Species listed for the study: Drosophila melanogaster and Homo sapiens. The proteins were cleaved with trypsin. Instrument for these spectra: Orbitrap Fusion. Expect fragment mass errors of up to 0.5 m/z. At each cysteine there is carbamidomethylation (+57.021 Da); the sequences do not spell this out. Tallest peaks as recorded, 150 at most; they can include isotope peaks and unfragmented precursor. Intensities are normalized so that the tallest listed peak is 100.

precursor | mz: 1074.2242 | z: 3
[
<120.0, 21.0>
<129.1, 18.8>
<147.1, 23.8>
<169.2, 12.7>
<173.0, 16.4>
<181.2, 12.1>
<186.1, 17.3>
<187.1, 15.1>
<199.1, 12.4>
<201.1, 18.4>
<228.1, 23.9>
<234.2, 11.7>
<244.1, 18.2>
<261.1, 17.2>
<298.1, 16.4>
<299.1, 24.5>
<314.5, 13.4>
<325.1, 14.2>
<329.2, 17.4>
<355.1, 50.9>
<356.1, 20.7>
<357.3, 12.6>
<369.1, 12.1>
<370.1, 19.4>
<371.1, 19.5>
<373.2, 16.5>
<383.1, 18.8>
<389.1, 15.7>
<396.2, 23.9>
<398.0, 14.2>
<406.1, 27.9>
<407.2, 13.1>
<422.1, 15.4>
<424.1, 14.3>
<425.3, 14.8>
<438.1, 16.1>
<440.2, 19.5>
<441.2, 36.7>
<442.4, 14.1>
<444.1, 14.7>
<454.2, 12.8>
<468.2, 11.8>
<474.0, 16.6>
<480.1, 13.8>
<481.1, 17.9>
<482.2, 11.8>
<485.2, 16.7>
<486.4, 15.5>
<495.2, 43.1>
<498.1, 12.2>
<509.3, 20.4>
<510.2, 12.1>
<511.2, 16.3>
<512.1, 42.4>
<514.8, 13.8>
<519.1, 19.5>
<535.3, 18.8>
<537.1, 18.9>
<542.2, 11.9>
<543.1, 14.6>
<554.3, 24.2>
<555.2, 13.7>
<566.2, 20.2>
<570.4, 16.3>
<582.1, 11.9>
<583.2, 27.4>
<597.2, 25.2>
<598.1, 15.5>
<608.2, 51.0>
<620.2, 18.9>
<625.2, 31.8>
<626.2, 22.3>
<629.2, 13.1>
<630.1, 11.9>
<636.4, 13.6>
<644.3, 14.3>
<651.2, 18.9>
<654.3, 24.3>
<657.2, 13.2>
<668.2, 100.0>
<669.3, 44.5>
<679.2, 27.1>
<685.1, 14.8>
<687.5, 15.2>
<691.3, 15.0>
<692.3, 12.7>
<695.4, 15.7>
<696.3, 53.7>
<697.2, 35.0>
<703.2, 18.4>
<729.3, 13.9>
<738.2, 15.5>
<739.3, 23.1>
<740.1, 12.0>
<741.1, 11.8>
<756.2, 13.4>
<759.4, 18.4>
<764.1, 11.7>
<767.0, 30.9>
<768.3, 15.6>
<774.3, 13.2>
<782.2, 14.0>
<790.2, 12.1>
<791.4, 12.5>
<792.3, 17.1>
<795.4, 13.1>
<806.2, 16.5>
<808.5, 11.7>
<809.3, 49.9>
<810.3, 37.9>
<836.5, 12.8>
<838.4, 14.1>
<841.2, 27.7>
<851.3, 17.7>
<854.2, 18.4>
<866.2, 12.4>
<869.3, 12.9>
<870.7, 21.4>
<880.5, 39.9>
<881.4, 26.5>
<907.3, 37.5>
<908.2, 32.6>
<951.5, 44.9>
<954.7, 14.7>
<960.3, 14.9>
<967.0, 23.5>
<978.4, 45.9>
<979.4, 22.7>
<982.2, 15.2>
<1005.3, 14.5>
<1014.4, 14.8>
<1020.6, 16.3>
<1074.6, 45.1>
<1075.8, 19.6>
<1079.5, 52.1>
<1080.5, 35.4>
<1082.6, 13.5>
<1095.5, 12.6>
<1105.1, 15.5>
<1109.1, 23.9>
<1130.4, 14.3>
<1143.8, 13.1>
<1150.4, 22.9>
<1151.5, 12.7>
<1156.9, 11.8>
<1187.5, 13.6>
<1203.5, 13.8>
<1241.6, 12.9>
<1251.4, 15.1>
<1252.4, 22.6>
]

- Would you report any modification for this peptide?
  No, there is none to report.

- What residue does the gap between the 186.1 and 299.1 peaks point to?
  Delta = 113.0; match: leucine or isoleucine (L/I) (residue mass 113.1).

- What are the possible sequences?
  ANIAAAIALAAATEATASASASATATATDATLTASK (99%)

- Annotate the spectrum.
  186.1 b2 | 299.1 b3 | 370.1 b4 | 389.1 y4-NH3 | 406.1 y4 | 424.1 b5-NH3 | 441.2 b5 | 495.2 b6-NH3 | 512.1 b6 | 608.2 b7-NH3 | 625.2 b7 | 679.2 b8-NH3 | 691.3 y7 | 696.3 b8 | 791.4 b9-H2O | 792.3 b9-NH3 or b18²⁺ | 809.3 b9 | 880.5 b10 | 881.4 b10 13C | 907.3 y9 | 951.5 b11 | 978.4 y10 | 979.4 y10 13C | 1079.5 y11 | 1080.5 y11 13C | 1150.4 y12 | 1151.5 y12 13C

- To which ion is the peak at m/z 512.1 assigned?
  Peak m/z 512.1 -> b6: the first 6 residues (ANIAAA), charge 1+.

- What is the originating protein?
  SD06302p (shn, Q8MQL7, Drosophila melanogaster), residues 119 to 154.